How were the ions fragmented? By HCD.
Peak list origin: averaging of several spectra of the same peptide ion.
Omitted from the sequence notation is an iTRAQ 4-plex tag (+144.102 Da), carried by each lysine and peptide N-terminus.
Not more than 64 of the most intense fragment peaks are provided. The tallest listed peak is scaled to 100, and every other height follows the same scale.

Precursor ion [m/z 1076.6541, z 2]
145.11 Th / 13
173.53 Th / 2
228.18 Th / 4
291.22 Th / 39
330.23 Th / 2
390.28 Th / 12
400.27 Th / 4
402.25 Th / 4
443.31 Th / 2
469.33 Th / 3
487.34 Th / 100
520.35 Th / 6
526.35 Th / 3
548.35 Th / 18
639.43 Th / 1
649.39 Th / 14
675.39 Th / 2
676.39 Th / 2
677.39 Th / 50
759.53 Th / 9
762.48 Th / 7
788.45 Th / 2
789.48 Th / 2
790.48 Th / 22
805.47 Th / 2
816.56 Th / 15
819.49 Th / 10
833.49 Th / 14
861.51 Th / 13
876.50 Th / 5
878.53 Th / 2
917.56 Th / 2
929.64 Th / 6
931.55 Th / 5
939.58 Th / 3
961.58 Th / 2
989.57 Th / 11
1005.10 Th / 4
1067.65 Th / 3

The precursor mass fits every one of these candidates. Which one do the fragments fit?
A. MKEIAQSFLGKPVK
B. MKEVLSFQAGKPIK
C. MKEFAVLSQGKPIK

It's A: MKEIAQSFLGKPVK. Counting the matched b and y ions gives 13 for A, 4 for B and 4 for C.

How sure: very high, 99%
Peak labels:
- 487.34: y3+
- 677.39: b3+
- 291.22: y1+
- 790.48: b4+
- 548.35: b2+
- 816.56: y5+
- 833.49: b11++
- 649.39: a3+
- 861.51: b5+
- 145.11: whole tag
- 390.28: y2+
- 989.57: b6+
- 759.53: y4+
- 762.48: a4+
- 929.64: y6+
- 520.35: a2+
- 931.55: b13++
- 402.25: internal-KE
- 1067.65: precursor-H2O++
- 526.35: internal-GKPV
- 469.33: y3-H2O+
- 330.23: internal-GK
- 961.58: a6+
- 443.31: internal-LGK